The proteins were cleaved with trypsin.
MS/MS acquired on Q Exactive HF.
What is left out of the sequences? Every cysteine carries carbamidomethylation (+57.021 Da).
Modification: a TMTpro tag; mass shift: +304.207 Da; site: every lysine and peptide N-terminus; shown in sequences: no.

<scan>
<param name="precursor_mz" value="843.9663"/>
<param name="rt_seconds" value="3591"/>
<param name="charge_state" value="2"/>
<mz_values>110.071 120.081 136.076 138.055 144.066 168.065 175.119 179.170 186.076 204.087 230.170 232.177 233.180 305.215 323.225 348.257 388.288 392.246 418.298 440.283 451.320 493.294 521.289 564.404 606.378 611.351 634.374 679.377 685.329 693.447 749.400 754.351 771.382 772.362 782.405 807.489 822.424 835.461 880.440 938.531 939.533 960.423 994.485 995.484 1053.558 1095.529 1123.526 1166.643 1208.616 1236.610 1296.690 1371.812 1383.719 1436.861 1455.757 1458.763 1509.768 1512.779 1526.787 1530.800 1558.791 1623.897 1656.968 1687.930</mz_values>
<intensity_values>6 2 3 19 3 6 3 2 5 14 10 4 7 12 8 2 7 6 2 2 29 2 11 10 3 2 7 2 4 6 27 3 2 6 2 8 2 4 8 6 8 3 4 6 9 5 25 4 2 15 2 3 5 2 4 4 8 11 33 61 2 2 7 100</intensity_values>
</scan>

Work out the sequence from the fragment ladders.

Precursor (2+) at m/z 843.9663: neutral mass 1685.918 Da.

Take water plus a proton (19.018) as the start and read the y series from the C-terminus:
y1 451.320: +432.302 = K(+304.21)
y2 564.404: +113.084 = L/I
y3 693.447: +129.043 = E
y4 807.489: +114.042 = N
y5 938.531: +131.042 = M
y6 1053.558: +115.027 = D
y7 1166.643: +113.085 = L/I
Remainder from the last y ion to MH+: 520.28 = perhaps D + T, or E + S, after taking off the terminal +304.21 (order unknown)

With a proton (1.007) as the starting point, the b ladder from the N-terminus reads:
b1 392.246: +391.239 = S with the terminal +304.21
b2 521.289: +129.043 = E
b3 634.374: +113.085 = L/I
b4 749.400: +115.026 = D
b5 880.440: +131.040 = M
b6 994.485: +114.045 = N
b7 1123.526: +129.041 = E
b8 1236.610: +113.084 = L/I
Mass difference, last b ion to MH+ minus H2O: 432.30 = K(+304.21)

The matched peptide is SEIDMNEIK, calculated mass 1685.916 Da. Note that the steps do not separate L from I.

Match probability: 0.99
Fragment ions:
m/z 451.320: y1
m/z 564.404: y2
m/z 693.447: y3
m/z 807.489: y4
m/z 938.531: y5
m/z 1053.558: y6
m/z 1166.643: y7
m/z 392.246: b1
m/z 521.289: b2
m/z 634.374: b3
m/z 749.400: b4
m/z 880.440: b5
m/z 994.485: b6
m/z 1123.526: b7
m/z 1236.610: b8
m/z 493.294: a2
m/z 606.378: a3
m/z 1095.529: a7
m/z 1208.616: a8
m/z 305.215: intact tag